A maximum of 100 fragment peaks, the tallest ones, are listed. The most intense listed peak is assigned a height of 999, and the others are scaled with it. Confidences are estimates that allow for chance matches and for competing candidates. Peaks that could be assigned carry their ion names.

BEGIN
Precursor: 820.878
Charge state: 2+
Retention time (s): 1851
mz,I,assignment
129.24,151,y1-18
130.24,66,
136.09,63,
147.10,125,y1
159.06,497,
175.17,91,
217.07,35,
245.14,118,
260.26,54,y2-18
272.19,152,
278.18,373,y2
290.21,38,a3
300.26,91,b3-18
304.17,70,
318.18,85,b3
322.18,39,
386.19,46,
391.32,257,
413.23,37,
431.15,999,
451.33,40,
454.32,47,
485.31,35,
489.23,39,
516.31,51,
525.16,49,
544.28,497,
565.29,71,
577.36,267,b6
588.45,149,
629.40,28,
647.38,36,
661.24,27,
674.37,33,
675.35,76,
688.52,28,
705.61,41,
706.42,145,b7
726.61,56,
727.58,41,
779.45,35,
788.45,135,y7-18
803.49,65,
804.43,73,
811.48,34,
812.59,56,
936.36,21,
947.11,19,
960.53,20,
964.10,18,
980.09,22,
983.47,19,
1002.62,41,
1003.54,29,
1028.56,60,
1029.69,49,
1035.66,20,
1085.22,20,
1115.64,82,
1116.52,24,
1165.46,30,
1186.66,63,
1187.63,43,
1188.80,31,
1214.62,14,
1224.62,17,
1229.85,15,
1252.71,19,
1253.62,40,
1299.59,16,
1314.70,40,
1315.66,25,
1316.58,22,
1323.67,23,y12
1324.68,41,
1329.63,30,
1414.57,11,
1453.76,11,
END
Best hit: M(+15.99)GIASTEEETQAVMK (98%)
Molecular formula: C66H113N17O27S2
Calculated mass: 1639.7433 Da
Cleavages seen: 5 of 14
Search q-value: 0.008
Observed mass: 1639.741 Da

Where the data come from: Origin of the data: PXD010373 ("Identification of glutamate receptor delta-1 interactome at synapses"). Taxon: Mus musculus. Experimental condition: strain: Swiss; material: brain synaptic membrane fraction; time: postnatal day 15; extract: immunoprecipitation, on-bead tryptic digest. Protein cleavage by trypsin. Measured on Orbitrap Fusion Lumos (HCD). Low-resolution MS/MS; allow 0.5 m/z on fragment masses.